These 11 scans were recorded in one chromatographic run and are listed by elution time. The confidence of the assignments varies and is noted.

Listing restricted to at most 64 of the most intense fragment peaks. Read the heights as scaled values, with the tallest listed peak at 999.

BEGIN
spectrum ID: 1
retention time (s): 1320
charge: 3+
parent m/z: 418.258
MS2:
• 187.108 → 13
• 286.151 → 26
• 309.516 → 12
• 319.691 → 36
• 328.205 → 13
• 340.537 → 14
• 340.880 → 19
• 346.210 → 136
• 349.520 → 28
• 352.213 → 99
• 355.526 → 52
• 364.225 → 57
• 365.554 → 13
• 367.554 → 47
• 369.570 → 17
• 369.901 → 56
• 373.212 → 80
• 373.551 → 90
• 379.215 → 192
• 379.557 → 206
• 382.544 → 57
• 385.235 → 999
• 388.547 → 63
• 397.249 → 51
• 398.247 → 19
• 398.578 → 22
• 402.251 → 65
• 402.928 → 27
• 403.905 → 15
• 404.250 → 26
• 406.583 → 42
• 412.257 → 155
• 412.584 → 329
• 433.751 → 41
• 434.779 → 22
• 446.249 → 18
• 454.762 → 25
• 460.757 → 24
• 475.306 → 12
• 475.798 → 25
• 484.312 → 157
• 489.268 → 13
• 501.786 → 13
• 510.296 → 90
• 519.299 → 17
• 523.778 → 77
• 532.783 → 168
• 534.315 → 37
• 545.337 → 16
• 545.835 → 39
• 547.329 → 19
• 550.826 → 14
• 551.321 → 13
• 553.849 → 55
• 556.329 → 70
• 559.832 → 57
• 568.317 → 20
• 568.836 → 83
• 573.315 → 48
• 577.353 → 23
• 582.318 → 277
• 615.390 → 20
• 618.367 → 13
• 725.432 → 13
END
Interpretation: (ac)-SRPVRNRKVV (0.90)
Chemical formula: C53H97N21O14
Calculated monoisotopic mass: 1251.7524 Da
Matched intensity: 22%
Matched peaks: 615.390 y5, 484.312 y8^2 +PVR, 286.151 b2 +(ac)-SR, 319.691 b5^2 +PVR, 454.762 b7^2 +NR, 475.798 y8-NH3^2, 553.849 y9-NH3^2, 446.249 b7-NH3^2, 510.296 b8-NH3^2, 559.832 b9-NH3^2, 412.257 precursor-H2O^3, 412.584 precursor-NH3^3

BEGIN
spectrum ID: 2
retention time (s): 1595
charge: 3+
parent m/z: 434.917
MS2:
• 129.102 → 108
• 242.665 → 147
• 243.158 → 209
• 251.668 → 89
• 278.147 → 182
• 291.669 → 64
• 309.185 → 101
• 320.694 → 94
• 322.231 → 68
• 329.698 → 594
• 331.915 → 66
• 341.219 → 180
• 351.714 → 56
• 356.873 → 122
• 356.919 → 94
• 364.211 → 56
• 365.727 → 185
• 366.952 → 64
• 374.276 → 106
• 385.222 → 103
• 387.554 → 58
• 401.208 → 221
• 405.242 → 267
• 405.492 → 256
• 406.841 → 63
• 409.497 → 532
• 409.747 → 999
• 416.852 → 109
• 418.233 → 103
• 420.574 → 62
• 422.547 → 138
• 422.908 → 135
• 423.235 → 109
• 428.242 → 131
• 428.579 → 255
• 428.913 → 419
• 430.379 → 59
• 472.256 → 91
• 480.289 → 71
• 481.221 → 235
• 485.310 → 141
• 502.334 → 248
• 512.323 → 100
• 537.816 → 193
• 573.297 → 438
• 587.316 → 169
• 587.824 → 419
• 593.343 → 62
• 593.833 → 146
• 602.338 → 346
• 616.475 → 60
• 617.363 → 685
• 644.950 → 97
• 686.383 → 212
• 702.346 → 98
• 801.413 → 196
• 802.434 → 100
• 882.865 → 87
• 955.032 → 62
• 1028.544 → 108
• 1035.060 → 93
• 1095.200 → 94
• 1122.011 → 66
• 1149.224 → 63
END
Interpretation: VERSTLDQVKK (0.99)
Chemical formula: C55H99N17O19
Calculated monoisotopic mass: 1301.7303 Da
Matched intensity: 41%
Matched peaks: 374.276 y3 +VKK, 502.334 y4 +Q, 251.668 y4^2, 617.363 y5 +D, 309.185 y5^2, 365.727 y6^2 +L, 537.816 y9^2 +RST, 602.338 y10^2 +E, 385.222 b3 +VER, 472.256 b4 +S, 573.297 b5 +T, 686.383 b6 +L, 801.413 b7 +D, 401.208 b7^2, 1028.544 b9 +QV, 129.102 y1-H2O, 485.310 y4-NH3, 243.158 y4-NH3^2, 593.343 y10-H2O^2, 593.833 y10-NH3^2, 278.147 b5-H2O^2, 428.913 precursor-H2O^3

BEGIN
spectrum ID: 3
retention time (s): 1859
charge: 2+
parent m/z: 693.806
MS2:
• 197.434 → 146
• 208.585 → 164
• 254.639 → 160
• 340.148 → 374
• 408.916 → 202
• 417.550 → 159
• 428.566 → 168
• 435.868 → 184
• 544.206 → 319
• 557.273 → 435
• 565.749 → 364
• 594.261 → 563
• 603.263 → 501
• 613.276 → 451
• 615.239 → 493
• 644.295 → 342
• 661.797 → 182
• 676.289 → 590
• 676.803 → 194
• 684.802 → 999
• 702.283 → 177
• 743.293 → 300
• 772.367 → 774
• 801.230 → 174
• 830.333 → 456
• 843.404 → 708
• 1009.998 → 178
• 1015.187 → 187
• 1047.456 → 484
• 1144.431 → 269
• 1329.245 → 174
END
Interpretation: GTNRGASQAGM(ox)TGY (0.90)
Chemical formula: C54H87N19O22S
Calculated monoisotopic mass: 1385.5994 Da
Matched intensity: 65%
Matched peaks: 340.148 y3 +TGY, 544.206 y5 +GM(ox), 615.239 y6 +A, 743.293 y7 +Q, 830.333 y8 +S, 557.273 b6, 644.295 b7 +S, 772.367 b8 +Q, 843.404 b9 +A, 1047.456 b11 +GM(ox), 603.263 b13^2 +TG, 565.749 b12-H2O^2, 594.261 b13-H2O^2, 684.802 precursor-H2O^2

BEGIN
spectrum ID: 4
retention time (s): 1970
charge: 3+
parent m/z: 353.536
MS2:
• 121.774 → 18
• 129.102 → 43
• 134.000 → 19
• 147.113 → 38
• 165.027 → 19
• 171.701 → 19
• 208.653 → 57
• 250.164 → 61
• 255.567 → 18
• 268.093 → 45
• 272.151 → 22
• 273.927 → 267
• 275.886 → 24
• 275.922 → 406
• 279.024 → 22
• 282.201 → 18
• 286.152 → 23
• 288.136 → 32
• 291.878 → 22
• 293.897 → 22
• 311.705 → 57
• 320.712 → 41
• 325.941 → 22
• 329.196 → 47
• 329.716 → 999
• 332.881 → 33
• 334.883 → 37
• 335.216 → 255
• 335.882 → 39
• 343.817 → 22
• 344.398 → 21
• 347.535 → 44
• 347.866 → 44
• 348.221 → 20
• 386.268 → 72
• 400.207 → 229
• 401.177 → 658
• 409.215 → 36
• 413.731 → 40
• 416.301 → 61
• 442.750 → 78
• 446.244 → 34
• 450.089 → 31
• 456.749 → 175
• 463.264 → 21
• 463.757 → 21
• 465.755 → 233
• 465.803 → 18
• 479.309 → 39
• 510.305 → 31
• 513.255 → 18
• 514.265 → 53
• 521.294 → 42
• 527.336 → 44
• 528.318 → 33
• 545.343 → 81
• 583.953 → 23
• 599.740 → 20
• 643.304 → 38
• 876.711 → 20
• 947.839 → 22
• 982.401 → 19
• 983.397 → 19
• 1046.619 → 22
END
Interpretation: REDLERLK (0.99)
Chemical formula: C44H79N15O15
Calculated monoisotopic mass: 1057.5880 Da
Matched intensity: 54%
Matched peaks: 147.113 y1 +K, 416.301 y3 +RL, 208.653 y3^2, 545.343 y4 +E, 329.716 y5^2 +L, 286.152 b2 +RE, 401.177 b3 +D, 514.265 b4 +L, 643.304 b5 +E, 400.207 b6^2 +R, 456.749 b7^2 +L, 129.102 y1-H2O, 527.336 y4-H2O, 528.318 y4-NH3, 320.712 y5-H2O^2, 442.750 y7-H2O^2, 347.535 precursor-H2O^3, 347.866 precursor-NH3^3

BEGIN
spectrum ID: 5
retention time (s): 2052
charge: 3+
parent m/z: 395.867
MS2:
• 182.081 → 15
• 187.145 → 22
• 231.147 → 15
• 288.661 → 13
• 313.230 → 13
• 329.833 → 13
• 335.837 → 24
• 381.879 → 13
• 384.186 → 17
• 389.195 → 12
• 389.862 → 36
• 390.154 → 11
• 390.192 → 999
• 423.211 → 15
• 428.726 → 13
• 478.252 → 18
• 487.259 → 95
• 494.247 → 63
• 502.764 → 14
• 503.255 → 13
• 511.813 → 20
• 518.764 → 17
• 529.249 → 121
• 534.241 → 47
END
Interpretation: KDPRSPDAAGAT (0.90)
Chemical formula: C48H80N16O19
Calculated monoisotopic mass: 1184.5786 Da
Matched intensity: 72%
Matched peaks: 390.192 y5, 423.211 y9^2, 529.249 y11^2 +DP, 389.862 precursor-H2O^3

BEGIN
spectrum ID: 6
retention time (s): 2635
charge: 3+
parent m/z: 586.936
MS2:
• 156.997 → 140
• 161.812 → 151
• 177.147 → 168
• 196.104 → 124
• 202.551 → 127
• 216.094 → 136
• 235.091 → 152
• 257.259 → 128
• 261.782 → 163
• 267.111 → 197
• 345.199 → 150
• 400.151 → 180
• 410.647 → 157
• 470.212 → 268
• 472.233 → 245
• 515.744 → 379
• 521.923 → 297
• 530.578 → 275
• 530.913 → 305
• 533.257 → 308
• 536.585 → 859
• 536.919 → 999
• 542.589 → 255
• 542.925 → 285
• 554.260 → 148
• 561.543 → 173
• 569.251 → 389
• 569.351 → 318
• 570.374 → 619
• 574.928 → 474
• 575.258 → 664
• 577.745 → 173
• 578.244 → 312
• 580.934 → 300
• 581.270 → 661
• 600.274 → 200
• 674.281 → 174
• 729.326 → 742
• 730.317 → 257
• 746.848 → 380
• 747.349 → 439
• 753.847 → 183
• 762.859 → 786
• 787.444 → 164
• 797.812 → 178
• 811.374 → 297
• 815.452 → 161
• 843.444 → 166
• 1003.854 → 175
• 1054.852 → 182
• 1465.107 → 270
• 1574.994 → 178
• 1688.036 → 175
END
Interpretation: HEYVAEVEKHSSQTD (0.90)
Chemical formula: C74H111N21O29
Calculated monoisotopic mass: 1757.7857 Da
Matched intensity: 33%
Matched peaks: 235.091 y2 +TD, 674.281 y6, 515.744 y9^2 +VEK, 746.848 y13^2, 811.374 y14^2 +E, 267.111 b2 +HE, 600.274 b5 +YVA, 729.326 b6 +E, 762.859 b13^2, 470.212 b8-H2O^2, 753.847 b13-H2O^2, 580.934 precursor-H2O^3, 581.270 precursor-NH3^3, 747.349 y13^2 M+1

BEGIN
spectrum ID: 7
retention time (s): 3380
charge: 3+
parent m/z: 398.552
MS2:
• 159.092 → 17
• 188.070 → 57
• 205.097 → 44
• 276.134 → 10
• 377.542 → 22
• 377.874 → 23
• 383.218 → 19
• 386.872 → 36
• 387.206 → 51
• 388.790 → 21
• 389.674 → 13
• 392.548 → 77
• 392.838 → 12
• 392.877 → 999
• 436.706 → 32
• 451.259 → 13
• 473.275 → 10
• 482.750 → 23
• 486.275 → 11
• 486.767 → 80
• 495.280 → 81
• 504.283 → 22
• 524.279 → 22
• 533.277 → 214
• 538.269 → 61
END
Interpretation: KTQREKFAW (0.85)
Chemical formula: C55H84N16O14
Calculated monoisotopic mass: 1192.6353 Da
Matched intensity: 79%
Matched peaks: 205.097 y1 +W, 276.134 y2 +A, 482.750 y7^2, 533.277 y8^2 +T, 495.280 b8^2, 486.275 b8-H2O^2, 486.767 b8-NH3^2, 392.548 precursor-H2O^3, 392.877 precursor-NH3^3, 159.092 W immonium

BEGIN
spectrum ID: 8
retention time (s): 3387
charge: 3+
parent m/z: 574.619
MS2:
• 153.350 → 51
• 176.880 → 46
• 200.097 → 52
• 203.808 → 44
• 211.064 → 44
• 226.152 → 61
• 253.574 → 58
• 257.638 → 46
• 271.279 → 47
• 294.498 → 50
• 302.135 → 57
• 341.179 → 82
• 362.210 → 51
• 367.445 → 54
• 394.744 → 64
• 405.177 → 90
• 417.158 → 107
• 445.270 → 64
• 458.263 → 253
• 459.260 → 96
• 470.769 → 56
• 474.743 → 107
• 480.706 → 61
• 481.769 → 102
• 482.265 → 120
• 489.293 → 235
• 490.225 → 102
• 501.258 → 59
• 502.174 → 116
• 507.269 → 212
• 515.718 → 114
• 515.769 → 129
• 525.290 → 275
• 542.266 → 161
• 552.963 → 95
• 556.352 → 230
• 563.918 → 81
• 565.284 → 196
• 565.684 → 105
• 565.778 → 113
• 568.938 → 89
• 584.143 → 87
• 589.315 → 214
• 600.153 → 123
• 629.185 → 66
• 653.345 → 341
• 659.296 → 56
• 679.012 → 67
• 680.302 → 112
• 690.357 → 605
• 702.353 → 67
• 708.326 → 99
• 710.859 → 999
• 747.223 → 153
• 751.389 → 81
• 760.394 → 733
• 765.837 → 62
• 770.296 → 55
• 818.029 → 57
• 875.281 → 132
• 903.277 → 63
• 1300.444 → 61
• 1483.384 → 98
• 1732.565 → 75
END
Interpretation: SDVDQQSSSSRLRSAV (0.90)
Chemical formula: C67H116N24O29
Calculated monoisotopic mass: 1720.8340 Da
Matched intensity: 39%
Matched peaks: 394.744 y7^2, 481.769 y9^2 +SS, 525.290 y10^2 +S, 589.315 y11^2 +Q, 653.345 y12^2 +Q, 710.859 y13^2 +D, 760.394 y14^2 +V, 507.269 y14^3, 302.135 b3 +SDV, 417.158 b4 +D, 702.353 y13-NH3^2, 751.389 y14-H2O^2, 568.938 precursor-NH3^3

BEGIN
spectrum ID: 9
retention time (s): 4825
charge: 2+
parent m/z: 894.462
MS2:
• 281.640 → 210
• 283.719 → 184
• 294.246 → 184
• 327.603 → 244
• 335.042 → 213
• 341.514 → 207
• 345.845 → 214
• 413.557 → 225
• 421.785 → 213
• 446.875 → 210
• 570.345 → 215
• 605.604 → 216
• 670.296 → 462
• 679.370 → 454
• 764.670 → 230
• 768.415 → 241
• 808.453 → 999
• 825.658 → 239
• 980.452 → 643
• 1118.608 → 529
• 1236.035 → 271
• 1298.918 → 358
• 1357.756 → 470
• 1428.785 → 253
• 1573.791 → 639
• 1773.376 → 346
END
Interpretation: (ac)-SETAPAAPAAAPPAEKAPV (0.90)
Chemical formula: C79H126N20O27
Calculated monoisotopic mass: 1786.9101 Da
Matched intensity: 51%
Matched peaks: 808.453 y8, 1118.608 y12, 1357.756 y15 +PAA, 679.370 y15^2, 1428.785 y16 +A, 670.296 b7, 980.452 b11, 1573.791 b17

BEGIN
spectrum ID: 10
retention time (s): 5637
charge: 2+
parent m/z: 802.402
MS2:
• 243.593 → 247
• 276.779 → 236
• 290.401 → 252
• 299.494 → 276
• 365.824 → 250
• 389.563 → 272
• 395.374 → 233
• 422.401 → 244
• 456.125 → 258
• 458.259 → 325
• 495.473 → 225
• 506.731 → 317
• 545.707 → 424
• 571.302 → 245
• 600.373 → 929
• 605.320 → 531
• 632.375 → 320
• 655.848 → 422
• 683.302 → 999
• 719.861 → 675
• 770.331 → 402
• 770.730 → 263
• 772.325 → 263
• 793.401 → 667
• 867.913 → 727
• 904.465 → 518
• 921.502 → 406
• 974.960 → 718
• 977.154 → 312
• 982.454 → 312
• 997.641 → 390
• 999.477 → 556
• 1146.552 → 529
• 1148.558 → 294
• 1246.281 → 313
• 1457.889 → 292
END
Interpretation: KETVFTKSPYQEF (0.90)
Chemical formula: C75H110N16O23
Calculated monoisotopic mass: 1602.7930 Da
Matched intensity: 40%
Matched peaks: 683.302 y5, 770.331 y6 +S, 999.477 y8 +TK, 1146.552 y9 +F, 458.259 b4, 605.320 b5 +F, 921.502 b8 +TKS, 719.861 b12^2, 982.454 y8-NH3, 904.465 b8-NH3, 793.401 precursor-H2O^2

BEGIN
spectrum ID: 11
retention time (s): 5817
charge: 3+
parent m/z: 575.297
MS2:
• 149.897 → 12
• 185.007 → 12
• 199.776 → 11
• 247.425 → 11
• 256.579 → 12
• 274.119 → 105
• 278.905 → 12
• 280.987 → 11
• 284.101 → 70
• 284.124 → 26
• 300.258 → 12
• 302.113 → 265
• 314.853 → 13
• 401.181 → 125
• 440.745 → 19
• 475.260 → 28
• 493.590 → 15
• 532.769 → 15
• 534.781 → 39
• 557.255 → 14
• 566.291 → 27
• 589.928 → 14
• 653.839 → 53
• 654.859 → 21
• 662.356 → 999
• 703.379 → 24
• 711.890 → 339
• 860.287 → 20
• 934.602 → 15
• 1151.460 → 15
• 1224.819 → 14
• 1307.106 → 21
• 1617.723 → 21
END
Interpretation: WDVPNLETLHQMLK (0.60)
Matched peaks: 662.356 y11^2, 711.890 y12^2 +V, 302.113 b2 +WD, 401.181 b3 +V, 653.839 y11-NH3^2, 703.379 y12-NH3^2, 284.101 b2-H2O, 274.119 a2

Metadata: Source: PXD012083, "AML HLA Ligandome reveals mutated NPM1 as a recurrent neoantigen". Species of origin: Homo sapiens. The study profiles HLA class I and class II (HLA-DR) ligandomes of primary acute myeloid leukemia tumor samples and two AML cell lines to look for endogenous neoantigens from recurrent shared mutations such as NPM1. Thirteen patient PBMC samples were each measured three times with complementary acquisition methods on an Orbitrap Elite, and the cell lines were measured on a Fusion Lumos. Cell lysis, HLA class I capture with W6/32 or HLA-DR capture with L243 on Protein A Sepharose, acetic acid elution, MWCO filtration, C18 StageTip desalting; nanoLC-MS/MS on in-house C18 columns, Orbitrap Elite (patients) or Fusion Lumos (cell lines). Sample details: material: peripheral blood mononuclear cells; clinical group: acute myeloid leukemia; extract: HLA-bound peptides (immunoprecipitation). The workflow contained no protease digestion step. Dissociation method: CID.